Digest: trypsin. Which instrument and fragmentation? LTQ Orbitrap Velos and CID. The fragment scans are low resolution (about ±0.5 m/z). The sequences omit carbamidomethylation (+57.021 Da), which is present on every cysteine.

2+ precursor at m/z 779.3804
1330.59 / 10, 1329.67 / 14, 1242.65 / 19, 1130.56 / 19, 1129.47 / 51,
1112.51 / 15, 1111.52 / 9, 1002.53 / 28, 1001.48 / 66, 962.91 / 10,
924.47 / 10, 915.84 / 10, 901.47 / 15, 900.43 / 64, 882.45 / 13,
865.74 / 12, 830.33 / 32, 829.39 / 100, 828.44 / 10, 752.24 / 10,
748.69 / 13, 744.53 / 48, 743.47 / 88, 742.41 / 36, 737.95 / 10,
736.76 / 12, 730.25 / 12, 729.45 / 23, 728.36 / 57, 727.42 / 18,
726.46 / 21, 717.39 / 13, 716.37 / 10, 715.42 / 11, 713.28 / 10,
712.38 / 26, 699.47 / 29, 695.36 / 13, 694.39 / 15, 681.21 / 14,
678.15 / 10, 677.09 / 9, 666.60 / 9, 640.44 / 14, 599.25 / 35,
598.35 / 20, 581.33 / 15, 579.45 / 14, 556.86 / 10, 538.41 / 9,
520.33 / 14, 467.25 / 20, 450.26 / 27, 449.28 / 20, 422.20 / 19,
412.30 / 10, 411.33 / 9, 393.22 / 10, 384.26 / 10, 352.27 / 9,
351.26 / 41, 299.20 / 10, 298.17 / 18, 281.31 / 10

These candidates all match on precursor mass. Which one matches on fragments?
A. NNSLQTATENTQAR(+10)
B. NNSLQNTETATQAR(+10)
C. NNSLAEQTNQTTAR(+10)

A

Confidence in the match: 99%
Labelled peaks: y(3) at 384.26, y(5) at 599.25, y(6) at 728.36, y(7) at 829.39, y(8) at 900.43, y(9) at 1001.48, y(10) at 1129.47, y(11) at 1242.65, y(12) at 1329.67, y(4)-H2O at 467.25, y(5)-H2O at 581.33, y(8)-H2O at 882.45, y(10)-H2O at 1111.52, y(10)-NH3 at 1112.51, b(3)-H2O at 298.17, b(7)-NH3 at 712.38, b(7)-NH3 M+1 at 713.28, y(6) M+1 at 729.45, y(8) M+1 at 901.47, y(9) M+1 at 1002.53, y(10) M+1 at 1130.56, y(12) M+1 at 1330.59